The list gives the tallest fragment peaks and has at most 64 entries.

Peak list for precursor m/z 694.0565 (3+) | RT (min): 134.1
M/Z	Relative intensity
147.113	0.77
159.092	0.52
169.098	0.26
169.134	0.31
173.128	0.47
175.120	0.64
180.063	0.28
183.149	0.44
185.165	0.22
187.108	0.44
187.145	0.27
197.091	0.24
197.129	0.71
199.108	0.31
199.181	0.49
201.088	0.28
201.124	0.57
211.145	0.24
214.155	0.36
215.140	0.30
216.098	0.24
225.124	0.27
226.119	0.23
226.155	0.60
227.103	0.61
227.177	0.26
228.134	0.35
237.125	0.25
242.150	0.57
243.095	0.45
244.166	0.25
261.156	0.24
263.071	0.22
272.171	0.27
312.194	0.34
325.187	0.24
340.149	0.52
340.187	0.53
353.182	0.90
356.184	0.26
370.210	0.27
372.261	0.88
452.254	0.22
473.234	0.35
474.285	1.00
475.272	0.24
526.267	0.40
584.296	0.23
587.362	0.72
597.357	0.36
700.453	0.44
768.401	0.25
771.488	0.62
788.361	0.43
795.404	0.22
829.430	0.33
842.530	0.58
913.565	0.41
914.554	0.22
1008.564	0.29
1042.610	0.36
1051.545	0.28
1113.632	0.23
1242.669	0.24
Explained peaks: y1 at 175.120 | a2 at 214.155 | b2-NH3 at 225.124 | internal LGG at 228.134 | b2 at 242.150 | b3-NH3 at 353.182 | b3 at 370.210 | b4-NH3 at 452.254 | y4 at 474.285 | y5 at 587.362 | y6 at 700.453 | y7 at 771.488 | y8 at 842.530 | y9 at 913.565 | y10 at 1042.610 | y11 at 1113.632 | y12 at 1242.669
Peptide: QLQVQIQEAEAAALLGGK(+57.02)R (moderate)
Neutral mass: 2079.148 Da

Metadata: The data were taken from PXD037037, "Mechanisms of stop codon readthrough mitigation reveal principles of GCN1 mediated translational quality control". Species listed for the study: Caenorhabditis elegans and Homo sapiens. Protease: trypsin. Fragmentation: HCD; instrument: Q Exactive HF.